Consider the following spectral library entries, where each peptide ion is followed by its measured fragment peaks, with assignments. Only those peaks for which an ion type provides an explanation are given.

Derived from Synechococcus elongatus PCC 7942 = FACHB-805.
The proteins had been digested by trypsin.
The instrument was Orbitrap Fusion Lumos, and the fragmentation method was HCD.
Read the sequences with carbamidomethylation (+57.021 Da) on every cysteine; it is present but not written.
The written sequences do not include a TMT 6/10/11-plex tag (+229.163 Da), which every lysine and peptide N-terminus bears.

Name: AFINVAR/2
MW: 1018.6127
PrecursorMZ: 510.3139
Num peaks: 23
112.087 15 immonium R-NH3
158.092 14 y_1-NH3+
175.119 64 y_1+
229.130 14 y_2-NH3+
230.170 100 whole tag
246.157 8 y_2+
273.212 9 a_1+
301.208 13 b_1+
375.202 3 int(FIN)
420.282 5 a_2+
442.240 3 y_4-NH3+
448.276 30 b_2+
459.269 6 y_4+
474.272 4 int(FINV)
533.364 5 a_3+
561.360 22 b_3+
572.350 5 y_5+
647.410 3 a_4+
675.400 53 b_4+
719.419 14 y_6+
746.478 5 a_5+
774.472 19 b_5+
845.521 9 b_6+
Match confidence: very high

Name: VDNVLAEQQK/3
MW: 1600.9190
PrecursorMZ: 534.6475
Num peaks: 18
230.171 45 whole tag
376.276 64 y_1+
444.266 18 b_2+
487.309 13 y_2-NH3+
504.335 40 y_2+
530.313 8 a_3+
558.309 84 b_3+
615.367 17 y_3-NH3+
629.383 33 a_4+
632.394 24 y_3+
640.350 21 b_4-NH3+
657.378 100 b_4+
753.436 23 b_5-NH3+
761.435 16 y_4+
770.462 32 b_5+
832.474 19 y_5+
841.498 17 b_6+
970.549 9 b_7+
Match confidence: very high

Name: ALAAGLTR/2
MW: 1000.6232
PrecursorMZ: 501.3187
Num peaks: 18
112.087 22 immonium R-NH3
158.092 23 y_1-NH3+
175.119 100 y_1+
230.170 100 whole tag
259.140 34 y_2-NH3+
273.213 24 a_1+
301.207 29 b_1+
414.291 18 b_2+
446.272 10 y_4+
485.329 32 b_3+
492.313 33 prec-H2O++
517.311 10 y_5+
556.365 24 b_4+
588.345 21 y_6+
613.387 83 b_5+
698.477 16 a_6+
701.430 24 y_7+
726.471 37 b_6+
Match confidence: very high

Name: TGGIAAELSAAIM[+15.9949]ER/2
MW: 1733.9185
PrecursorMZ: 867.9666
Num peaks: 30
112.087 3 immonium R-NH3
158.092 2 y_1-NH3+
175.119 13 y_1+
230.170 24 whole tag
286.151 4 y_2-H2O+
303.223 4 a_1+
304.162 3 y_2+
331.218 7 b_1+
388.239 3 b_2+
445.261 6 b_3+
530.350 7 a_4+
558.345 7 b_4+
629.382 8 b_5+
700.419 4 b_6+
729.389 2 y_7-CH4SO+
829.462 11 b_7+
835.968 100 prec-CH4SO++
842.475 2 y_8-CH4SO+
858.961 2 prec-H2O++
942.548 3 b_8+
971.518 2 y_9-CH4SO+
1029.578 4 b_9+
1042.553 3 y_10-CH4SO+
1100.616 3 b_10+
1113.589 5 y_11-CH4SO+
1171.651 6 b_11+
1256.740 5 a_12+
1284.730 2 b_12+
1340.715 6 y_14-CH4SO+
1496.805 2 b_14-CH4SO+
Match confidence: very high

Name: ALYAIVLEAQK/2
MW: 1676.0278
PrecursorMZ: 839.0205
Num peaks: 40
185.165 2 int(IV-CO)
213.160 3 int(IV)
230.171 100 whole tag
235.108 2 int(YA)
243.134 2 int(LE)
273.213 25 a_1+
277.155 3 int(LY)
284.197 2 int(AIV)
301.208 66 b_1+
348.192 8 int(LYA)
376.276 34 y_1+
386.297 20 a_2+
414.292 58 b_2+
447.261 2 int(YAIV)
461.277 2 int(LYAI)
487.309 2 y_2-NH3+
504.335 21 y_2+
549.361 12 a_3+
575.372 34 y_3+
577.355 45 b_3+
620.398 7 a_4+
648.393 61 b_4+
686.404 3 y_4-H2O+
704.415 24 y_4+
733.482 7 a_5+
761.477 48 b_5+
817.499 31 y_5+
830.017 3 prec-H2O++
830.514 4 prec-NH3++
832.556 2 a_6+
860.545 34 b_6+
916.568 29 y_6+
973.630 14 b_7+
1029.652 15 y_7+
1100.689 15 y_8+
1102.675 14 b_8+
1173.711 5 b_9+
1263.752 13 y_9+
1301.767 2 b_10+
1376.837 7 y_10+
Match confidence: very high

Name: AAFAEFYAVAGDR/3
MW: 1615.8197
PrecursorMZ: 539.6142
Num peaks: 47
112.087 2 immonium R-NH3
120.081 100 immonium F
136.076 95 immonium Y
143.118 8 int(AV-CO)
158.093 7 y_1-NH3+
171.113 6 int(AV)
173.056 1 int(GD)
175.119 23 y_1+
201.087 2 int(AE)
207.113 6 int(YA-CO)
230.170 4 whole tag
235.108 7 int(YA)
242.150 1 int(AVA)
244.093 2 int(AGD)
249.124 2 int(EF-CO)
273.120 6 y_2-NH3+
273.213 2 a_1+
277.119 1 int(EF)
283.144 6 int(FY-CO)
290.146 1 y_2+
301.208 7 b_1+
311.139 3 int(FY)
330.141 9 y_3-NH3+
334.177 1 int(YAV)
344.250 2 a_2+
347.168 13 y_3+
372.245 16 b_2+
382.177 2 int(FYA)
401.178 8 y_4-NH3+
418.205 33 y_4+
491.318 4 a_3+
500.247 2 y_5-NH3+
517.273 33 y_5+
519.313 29 b_3+
562.356 4 a_4+
571.281 1 y_6-NH3+
588.311 45 y_6+
590.351 31 b_4+
691.398 13 a_5+
719.393 76 b_5+
751.374 22 y_7+
838.467 7 a_6+
866.461 25 b_6+
898.442 6 y_8+
1001.532 1 a_7+
1029.526 2 b_7+
1100.564 2 b_8+
Match confidence: very high